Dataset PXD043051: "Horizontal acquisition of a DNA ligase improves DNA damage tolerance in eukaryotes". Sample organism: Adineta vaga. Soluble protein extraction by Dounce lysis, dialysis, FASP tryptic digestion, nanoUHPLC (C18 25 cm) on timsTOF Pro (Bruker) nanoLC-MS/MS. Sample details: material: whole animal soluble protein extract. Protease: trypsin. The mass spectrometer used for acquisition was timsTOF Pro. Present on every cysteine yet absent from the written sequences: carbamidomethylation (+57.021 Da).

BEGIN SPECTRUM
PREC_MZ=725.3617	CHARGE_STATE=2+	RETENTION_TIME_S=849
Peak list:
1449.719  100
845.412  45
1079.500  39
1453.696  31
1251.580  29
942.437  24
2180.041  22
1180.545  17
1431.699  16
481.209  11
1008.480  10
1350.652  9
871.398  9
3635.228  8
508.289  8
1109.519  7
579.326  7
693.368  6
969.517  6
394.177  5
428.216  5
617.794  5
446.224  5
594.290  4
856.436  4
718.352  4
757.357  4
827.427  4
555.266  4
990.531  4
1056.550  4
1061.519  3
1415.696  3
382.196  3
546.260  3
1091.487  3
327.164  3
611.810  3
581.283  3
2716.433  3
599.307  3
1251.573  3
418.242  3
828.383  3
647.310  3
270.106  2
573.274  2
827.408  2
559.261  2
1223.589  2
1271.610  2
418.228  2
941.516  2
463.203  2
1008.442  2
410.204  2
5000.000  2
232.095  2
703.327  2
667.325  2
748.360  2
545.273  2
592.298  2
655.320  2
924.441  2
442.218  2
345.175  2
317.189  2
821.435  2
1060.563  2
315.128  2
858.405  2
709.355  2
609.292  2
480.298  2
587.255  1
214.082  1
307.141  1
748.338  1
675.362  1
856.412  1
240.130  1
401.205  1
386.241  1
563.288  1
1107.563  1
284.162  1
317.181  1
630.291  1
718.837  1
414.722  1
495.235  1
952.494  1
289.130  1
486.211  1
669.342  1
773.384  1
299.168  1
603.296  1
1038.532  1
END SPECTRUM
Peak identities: y2 at 307.141, y3 at 394.177, y4 at 481.209, y5 at 594.290, y6 at 757.357, y7 at 871.398, y8 at 942.437, y9 at 1079.500, y10 at 1180.545, y11 at 1251.580, y12 at 1350.652, b5 at 508.289, b6 at 579.326, b7 at 693.368, b8 at 856.436, b9 at 969.517, b10 at 1056.550, y4-18 at 463.203, b7-18 at 675.362, b9-17 at 952.494, b10-18 at 1038.532, b11-18^2+ at 563.288, prec at 1449.719, internal HANY at 486.211
Call: VVATHANYISSCK, 0.99
Mods: only the fixed ones | Precursor error: +0.4 ppm | Share of listed intensity explained: 51% | Cleavages seen: 11 of 12 | Order not fixed by the main ion series: C12-K13